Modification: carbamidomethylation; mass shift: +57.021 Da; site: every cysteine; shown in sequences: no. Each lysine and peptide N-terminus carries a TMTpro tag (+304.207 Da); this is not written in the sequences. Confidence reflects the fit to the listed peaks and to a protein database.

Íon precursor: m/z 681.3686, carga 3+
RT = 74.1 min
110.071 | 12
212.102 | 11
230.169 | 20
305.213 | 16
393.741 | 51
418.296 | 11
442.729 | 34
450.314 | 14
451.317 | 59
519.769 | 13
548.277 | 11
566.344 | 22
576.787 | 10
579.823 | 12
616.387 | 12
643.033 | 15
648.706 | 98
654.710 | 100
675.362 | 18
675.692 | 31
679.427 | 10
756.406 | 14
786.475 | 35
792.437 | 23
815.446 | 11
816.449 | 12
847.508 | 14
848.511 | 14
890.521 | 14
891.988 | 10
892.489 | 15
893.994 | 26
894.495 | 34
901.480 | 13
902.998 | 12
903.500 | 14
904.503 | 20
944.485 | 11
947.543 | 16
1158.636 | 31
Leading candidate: LERT[Phospho]PNGPNIDK, 0.98
Monoisotopic mass: 2041.0855 Da
Explained intensity: 53%
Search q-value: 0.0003
Measured neutral mass: 2041.084 Da
Order not fixed by the main ion series: E2-T4, P5-N6, P8-N9
Marked peaks: 212.102 internal-PN | 305.213 whole tag | 393.741 b4-98(2+) | 418.296 b1 | 442.729 b4(2+) | 451.317 y1 | 548.277 b6(2+) | 566.344 y2 | 576.787 b7(2+) | 579.823 y8(2+) | 648.706 precursor-98(3+) | 675.362 precursor-18(3+) | 675.692 precursor-17(3+) | 679.427 y3 | 786.475 b4-98 | 890.521 y5 | 947.543 y6 | 1158.636 y8

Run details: Sample details: fraction: 6. Cleaved with trypsin. Precursors were fragmented using HCD.